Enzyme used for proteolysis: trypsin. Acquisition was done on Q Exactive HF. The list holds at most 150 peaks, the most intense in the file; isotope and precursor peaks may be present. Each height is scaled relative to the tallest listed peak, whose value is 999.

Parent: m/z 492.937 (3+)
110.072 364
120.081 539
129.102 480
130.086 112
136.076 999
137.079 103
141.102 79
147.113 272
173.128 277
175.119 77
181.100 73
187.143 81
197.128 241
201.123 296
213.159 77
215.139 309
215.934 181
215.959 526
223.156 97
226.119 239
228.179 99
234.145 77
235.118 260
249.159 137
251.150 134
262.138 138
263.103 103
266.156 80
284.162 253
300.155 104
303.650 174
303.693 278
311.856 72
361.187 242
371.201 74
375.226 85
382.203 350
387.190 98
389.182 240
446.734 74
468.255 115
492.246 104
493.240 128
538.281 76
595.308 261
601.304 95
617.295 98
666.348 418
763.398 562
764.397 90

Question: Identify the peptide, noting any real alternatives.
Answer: ITSIADIPAGYIDK
ID confidence: 0.99

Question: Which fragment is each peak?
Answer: y(1)-H2O at 129.102, y(1)-NH3 at 130.086, imm. Y at 136.076, imm. Y isotope at 137.079, y(1) at 147.113, int. SI-CO at 173.128, a(2) at 187.143, b(2)-H2O at 197.128, int. SI at 201.123, b(2) at 215.139, int. PAG at 226.119, y(2) at 262.138, b(3)-H2O at 284.162, int. IAD at 300.155, y(3) at 375.226, y(7)++ at 382.203, int. SIAD at 387.190, int. PAGY at 389.182, y(4) at 538.281, y(5) at 595.308, int. PAGYID at 617.295, y(6) at 666.348, y(7) at 763.398, y(7) isotope at 764.397